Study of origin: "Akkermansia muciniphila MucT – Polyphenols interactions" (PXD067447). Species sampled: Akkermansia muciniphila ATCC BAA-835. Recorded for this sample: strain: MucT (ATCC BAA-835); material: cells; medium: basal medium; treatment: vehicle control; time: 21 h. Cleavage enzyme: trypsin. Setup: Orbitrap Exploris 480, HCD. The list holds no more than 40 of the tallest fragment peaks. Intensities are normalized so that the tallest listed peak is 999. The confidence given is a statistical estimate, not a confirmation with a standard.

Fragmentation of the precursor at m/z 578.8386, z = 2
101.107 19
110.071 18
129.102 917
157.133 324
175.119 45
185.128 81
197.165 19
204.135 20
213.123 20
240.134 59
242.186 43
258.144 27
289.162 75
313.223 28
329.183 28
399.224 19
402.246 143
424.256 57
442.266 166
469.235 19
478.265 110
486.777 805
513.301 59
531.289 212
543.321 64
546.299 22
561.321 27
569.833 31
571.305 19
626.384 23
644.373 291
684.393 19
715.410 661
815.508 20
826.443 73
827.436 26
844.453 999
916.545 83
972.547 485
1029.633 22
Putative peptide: AIKEALELGGR
Probability: 0.99
Theoretical neutral mass: 1155.6612 Da | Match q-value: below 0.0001 | From protein: Beta-lactamase domain protein (Amuc_0238, B2UMD2) | Protein positions: 237-247
Annotation: 101.107 = immonium K, 157.133 = a2, 175.119 = y1, 185.128 = b2, 240.134 = int(KE-H2O), 242.186 = int(IK), 258.144 = int(KE), 289.162 = y3, 313.223 = b3, 329.183 = int(KEA), 402.246 = y4, 424.256 = b4-H2O, 442.266 = b4, 478.265 = y9-NH3 2+, 486.777 = y9 2+, 513.301 = b5, 531.289 = y5, 543.321 = y10 2+, 569.833 = p-H2O 2+, 626.384 = b6, 644.373 = y6, 715.410 = y7, 826.443 = y8-H2O, 844.453 = y8, 972.547 = y9